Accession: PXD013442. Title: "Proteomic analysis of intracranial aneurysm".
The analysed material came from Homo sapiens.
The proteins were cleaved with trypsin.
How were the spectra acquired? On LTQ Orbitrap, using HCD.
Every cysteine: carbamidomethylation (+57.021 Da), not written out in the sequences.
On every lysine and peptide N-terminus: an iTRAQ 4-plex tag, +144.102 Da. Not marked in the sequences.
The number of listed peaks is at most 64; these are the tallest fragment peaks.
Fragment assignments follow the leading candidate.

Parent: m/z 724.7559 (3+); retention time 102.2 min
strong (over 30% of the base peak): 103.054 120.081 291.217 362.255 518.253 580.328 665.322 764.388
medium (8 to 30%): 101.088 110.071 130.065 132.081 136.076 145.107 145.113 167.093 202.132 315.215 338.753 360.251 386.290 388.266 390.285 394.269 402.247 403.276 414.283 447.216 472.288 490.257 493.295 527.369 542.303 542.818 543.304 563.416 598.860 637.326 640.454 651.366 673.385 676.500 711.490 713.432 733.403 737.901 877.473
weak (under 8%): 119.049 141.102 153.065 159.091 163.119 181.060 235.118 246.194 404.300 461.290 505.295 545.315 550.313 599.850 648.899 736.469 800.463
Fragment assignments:
mz,ion
120.081,immonium F
136.076,immonium Y
202.132,b1
291.217,y1
338.753,y3^2
386.290,int IK
394.269,y4-H2O^2
403.276,y4^2
447.216,b4
490.257,a5
518.253,b5
563.416,y2
598.860,y7^2
637.326,a6
665.322,b6
676.500,y3
764.388,b7
877.473,b8
Likeliest peptide: GMGGAFVLVLYDEIKK, 0.50; or GMGGAFVLVLYDELKK, 0.50